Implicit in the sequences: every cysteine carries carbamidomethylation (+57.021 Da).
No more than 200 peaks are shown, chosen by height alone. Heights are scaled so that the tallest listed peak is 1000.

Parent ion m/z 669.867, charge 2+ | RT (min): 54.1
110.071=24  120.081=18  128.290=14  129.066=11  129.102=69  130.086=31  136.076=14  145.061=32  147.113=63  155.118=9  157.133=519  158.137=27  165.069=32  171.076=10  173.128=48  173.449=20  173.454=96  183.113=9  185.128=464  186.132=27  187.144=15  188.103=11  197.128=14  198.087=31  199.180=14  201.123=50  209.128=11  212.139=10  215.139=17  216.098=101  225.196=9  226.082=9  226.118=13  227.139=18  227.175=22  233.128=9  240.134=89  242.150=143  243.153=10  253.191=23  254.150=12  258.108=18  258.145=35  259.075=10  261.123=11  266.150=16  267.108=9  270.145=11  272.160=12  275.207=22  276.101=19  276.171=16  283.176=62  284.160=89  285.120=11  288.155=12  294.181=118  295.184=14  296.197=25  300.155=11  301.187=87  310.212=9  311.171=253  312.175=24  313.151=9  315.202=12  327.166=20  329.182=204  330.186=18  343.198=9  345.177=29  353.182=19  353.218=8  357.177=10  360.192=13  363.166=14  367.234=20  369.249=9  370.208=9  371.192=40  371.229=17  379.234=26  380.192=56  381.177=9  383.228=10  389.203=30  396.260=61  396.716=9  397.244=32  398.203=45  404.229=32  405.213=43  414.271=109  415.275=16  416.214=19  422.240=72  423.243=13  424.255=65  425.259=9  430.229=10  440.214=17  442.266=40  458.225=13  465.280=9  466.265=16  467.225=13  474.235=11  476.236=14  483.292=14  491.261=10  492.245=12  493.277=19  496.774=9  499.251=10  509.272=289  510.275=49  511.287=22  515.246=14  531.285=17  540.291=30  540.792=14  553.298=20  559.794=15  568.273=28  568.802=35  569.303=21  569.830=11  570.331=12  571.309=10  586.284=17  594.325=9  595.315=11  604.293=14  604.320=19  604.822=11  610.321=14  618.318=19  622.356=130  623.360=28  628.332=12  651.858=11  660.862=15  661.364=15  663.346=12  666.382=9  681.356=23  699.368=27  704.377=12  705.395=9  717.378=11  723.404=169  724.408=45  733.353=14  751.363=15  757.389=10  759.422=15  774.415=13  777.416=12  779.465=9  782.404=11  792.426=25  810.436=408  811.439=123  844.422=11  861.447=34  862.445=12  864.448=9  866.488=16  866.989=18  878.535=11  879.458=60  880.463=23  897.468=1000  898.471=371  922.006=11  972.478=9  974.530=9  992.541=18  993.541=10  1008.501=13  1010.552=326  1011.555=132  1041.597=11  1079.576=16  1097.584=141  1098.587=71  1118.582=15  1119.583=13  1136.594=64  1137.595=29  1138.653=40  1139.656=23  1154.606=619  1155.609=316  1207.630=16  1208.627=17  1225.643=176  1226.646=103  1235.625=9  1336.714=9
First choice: LAGSLSSTLSQFK 99%
Mods: none
Molecular formula: C59H99N15O20
Bond coverage: 12 of 12
Ion assignments: 120.08 -> Imm-F, 129.07 -> internal AG, 129.10 -> y1-H2O, 130.09 -> y1-NH3, 145.06 -> internal GS, 147.11 -> y1, 157.13 -> a2, 158.14 -> a2 isotope, 173.13 -> internal SL-CO, 183.11 -> internal SL-H2O, 185.13 -> b2, 186.13 -> b2 isotope, 187.14 -> internal TL-CO, 188.10 -> internal SQ-CO, 197.13 -> internal TL-H2O, 198.09 -> internal SQ-H2O, 201.12 -> internal SL, 215.14 -> internal TL, 216.10 -> internal SQ, 240.13 -> internal GSL-H2O, 242.15 -> b3, 243.15 -> b3 isotope, 258.15 -> internal GSL, 270.15 -> internal SLS-H2O, 276.17 -> y2-H2O, 288.16 -> internal SLS, 294.18 -> y2, 295.18 -> y2 isotope, 301.19 -> a4, 311.17 -> b4-H2O, 312.18 -> b4-H2O isotope, 329.18 -> b4, 330.19 -> b4 isotope, 345.18 -> internal GSLS, 363.17 -> internal SQF, 389.20 -> internal LSST, 396.72 -> y7-H2O++, 404.23 -> y3-H2O, 405.21 -> y3-NH3, 414.27 -> a5, 415.28 -> a5 isotope, 422.24 -> y3, 423.24 -> y3 isotope, 424.26 -> b5-H2O, 425.26 -> b5-H2O isotope, 430.23 -> internal TLSQ, 442.27 -> b5, 491.26 -> y4-H2O, 492.25 -> y4-NH3, 496.77 -> y9-H2O++, 509.27 -> y4, 510.28 -> y4 isotope, 511.29 -> b6-H2O, 540.29 -> y10-H2O++, 540.79 -> y10-H2O++ isotope, 568.80 -> y11-H2O++, 569.30 -> y11-H2O++ isotope, 604.32 -> y12-H2O++, 604.82 -> y12-H2O++ isotope, 622.36 -> y5, 623.36 -> y5 isotope, 660.86 -> precursor-H2O++, 661.36 -> precursor-H2O++ isotope, 699.37 -> b8-H2O, 705.40 -> y6-H2O, 717.38 -> b8, 723.40 -> y6, 724.41 -> y6 isotope, 792.43 -> y7-H2O, 810.44 -> y7, 811.44 -> y7 isotope, 879.46 -> y8-H2O, 880.46 -> y8-H2O isotope, 897.47 -> y8, 898.47 -> y8 isotope, 992.54 -> y9-H2O, 993.54 -> y9-H2O isotope, 1010.55 -> y9, 1011.56 -> y9 isotope, 1079.58 -> y10-H2O, 1097.58 -> y10, 1098.59 -> y10 isotope, 1136.59 -> y11-H2O, 1137.60 -> y11-H2O isotope, 1154.61 -> y11, 1155.61 -> y11 isotope, 1207.63 -> y12-H2O, 1208.63 -> y12-NH3, 1225.64 -> y12, 1226.65 -> y12 isotope
Looks chimeric with: M[Oxidation]QTILEHPYVLLYDKK [z=3] - 275.21 -> y2, 276.10 -> b2, 553.30 -> y4, 666.38 -> y5, 779.47 -> y6, 878.54 -> y7, 1041.60 -> y8, 1138.65 -> y9

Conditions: Species listed for the study: Sulfurospirillum multivorans and Sulfurospirillum cavolei NBRC 109482. Enzyme: trypsin. Data were collected with HCD fragmentation on Orbitrap Fusion.